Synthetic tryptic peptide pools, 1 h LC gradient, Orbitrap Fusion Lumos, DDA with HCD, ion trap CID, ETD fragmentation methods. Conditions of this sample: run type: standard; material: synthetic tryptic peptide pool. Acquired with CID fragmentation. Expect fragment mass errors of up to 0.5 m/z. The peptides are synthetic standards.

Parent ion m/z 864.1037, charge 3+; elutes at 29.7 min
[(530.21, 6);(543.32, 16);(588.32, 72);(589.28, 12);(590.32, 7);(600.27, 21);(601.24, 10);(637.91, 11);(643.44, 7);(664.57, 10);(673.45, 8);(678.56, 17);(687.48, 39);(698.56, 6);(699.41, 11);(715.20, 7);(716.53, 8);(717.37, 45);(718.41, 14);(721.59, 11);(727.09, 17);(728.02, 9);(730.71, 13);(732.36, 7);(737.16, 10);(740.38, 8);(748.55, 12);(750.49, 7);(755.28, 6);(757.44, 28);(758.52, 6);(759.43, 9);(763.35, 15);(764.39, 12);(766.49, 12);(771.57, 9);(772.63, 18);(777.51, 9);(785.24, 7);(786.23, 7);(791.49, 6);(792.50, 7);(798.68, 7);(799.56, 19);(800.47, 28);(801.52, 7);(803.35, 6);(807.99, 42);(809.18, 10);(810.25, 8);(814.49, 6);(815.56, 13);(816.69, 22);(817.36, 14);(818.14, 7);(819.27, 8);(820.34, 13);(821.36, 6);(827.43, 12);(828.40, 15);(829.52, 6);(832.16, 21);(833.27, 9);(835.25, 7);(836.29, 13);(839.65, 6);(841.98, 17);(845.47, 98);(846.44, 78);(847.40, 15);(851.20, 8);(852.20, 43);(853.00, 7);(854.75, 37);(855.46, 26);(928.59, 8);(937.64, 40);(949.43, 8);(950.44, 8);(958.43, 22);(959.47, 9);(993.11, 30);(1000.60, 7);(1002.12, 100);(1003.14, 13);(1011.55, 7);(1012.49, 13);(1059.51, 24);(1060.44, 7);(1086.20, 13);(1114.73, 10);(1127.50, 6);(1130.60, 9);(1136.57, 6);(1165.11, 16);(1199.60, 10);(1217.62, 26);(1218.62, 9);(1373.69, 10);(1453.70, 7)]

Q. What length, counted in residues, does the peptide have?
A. Residue count: 24.

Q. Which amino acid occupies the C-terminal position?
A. R (arginine).

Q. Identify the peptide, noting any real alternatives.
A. LGTETRLTQC[+57.0215]NVSATLQEPAGTSR - 0.99

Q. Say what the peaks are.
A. y6 588.32, y6 M+1 589.28, b11^2 637.91, b12^2 687.48, y7 717.37, y7 M+1 718.41, b14-H2O^2 757.44, b14^2 766.49, b15^2 817.36, y8-H2O 827.43, y8-NH3 828.40, y8-NH3 M+1 829.52, y8 845.47, b8-NH3 855.46, b17-H2O^2 928.59, b17^2 937.64, y9 958.43, y9 M+1 959.47, b18-H2O^2 993.11, b9 1000.60, b18^2 1002.12, y10 1059.51, y10 M+1 1060.44, b20^2 1086.20, b21^2 1114.73, y11 1130.60, b22^2 1165.11, b23-H2O^2 or y12-H2O 1199.60, y12 1217.62, y12 M+1 1218.62, b12 1373.69

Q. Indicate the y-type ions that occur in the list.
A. y6, y7, y8, y9, y10, y11 and y12.

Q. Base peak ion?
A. The peak at m/z 1002.12 is the ion b18^2, which here means the first 18 residues (LGTETRLTQCNVSATLQE), charge 2+.

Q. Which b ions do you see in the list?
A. b9, b11, b12, b14, b15, b17, b18, b20, b21 and b22.

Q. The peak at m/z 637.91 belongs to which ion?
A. m/z: 637.91 | Ion: b11^2 | Description: the first 11 residues (LGTETRLTQCN), charge 2+